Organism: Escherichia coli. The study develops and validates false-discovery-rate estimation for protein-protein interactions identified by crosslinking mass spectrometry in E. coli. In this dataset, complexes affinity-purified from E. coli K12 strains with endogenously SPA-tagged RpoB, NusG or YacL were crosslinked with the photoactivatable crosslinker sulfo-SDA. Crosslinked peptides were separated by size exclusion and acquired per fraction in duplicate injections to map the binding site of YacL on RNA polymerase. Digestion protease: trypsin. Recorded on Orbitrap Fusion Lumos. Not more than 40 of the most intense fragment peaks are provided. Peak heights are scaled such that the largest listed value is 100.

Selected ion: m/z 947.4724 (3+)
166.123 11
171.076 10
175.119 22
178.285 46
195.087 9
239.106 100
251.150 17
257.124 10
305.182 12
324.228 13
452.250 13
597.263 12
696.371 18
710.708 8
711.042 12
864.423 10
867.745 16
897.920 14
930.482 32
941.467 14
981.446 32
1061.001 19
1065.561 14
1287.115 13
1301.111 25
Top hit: IHSEEDERPIGRLLVDAC[Carbamidomethyl]YSPVER 0.60
Measured neutral mass: 2839.395 Da
Ion assignments:
175.119	y1
981.446	y8
1065.561	y18²⁺
251.150	b2
930.482	b16²⁺
1287.115	y22-NH3²⁺
941.467	precursor-H2O³⁺